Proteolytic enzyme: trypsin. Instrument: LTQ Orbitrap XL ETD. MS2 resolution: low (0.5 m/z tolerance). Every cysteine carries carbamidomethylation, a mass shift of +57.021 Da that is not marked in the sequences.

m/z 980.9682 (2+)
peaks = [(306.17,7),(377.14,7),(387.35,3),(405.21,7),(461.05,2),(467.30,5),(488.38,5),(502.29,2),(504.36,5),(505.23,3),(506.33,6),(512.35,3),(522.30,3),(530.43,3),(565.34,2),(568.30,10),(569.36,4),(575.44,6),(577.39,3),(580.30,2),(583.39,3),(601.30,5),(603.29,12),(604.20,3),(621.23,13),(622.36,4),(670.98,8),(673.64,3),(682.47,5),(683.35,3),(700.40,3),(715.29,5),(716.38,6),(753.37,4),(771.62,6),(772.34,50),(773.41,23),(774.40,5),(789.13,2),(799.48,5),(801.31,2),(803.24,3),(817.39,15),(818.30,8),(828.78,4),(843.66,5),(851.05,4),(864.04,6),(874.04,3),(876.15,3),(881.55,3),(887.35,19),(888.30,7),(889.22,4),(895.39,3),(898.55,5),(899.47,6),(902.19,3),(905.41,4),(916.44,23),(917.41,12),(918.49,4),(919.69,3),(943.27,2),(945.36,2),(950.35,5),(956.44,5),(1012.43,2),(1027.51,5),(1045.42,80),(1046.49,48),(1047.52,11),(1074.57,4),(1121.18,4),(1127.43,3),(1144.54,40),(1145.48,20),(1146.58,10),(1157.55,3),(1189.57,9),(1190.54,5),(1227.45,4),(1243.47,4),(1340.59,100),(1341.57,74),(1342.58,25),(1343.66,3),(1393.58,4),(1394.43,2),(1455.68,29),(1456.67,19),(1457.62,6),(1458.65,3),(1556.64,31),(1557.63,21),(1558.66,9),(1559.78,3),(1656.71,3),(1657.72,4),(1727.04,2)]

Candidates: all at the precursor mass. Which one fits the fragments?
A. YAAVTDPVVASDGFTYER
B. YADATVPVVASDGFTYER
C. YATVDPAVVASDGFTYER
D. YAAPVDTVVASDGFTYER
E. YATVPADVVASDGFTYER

A
The counts of b and y ions that match are 26 for A, 22 for B, 18 for C, 22 for D and 19 for E.

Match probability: 99%
Peaks accounted for: 467.30 y3; 568.30 y4; 715.29 y5; 772.34 y6; 887.35 y7; 1045.42 y9; 1144.54 y10; 1243.47 y11; 1340.59 y12; 670.98 y12++; 1455.68 y13; 1556.64 y14; 864.04 y16++; 306.17 b3; 405.21 b4; 506.33 b5; 621.23 b6; 817.39 b8; 916.44 b9; 1074.57 b11; 1189.57 b12; 1393.58 b14; 1657.72 b16; 956.44 y8-H2O; 1027.51 y9-H2O; 1127.43 y10-NH3; 603.29 b6-H2O; 700.40 b7-H2O; 799.48 b8-H2O; 377.14 a4; 569.36 y4 iso1; 604.20 b6-H2O iso1; 773.41 y6 iso1; 818.30 b8 iso1; 888.30 y7 iso1; 917.41 b9 iso1; 1046.49 y9 iso1; 1145.48 y10 iso1; 1190.54 b12 iso1; 1341.57 y12 iso1; 1394.43 b14 iso1; 1456.67 y13 iso1; 1557.63 y14 iso1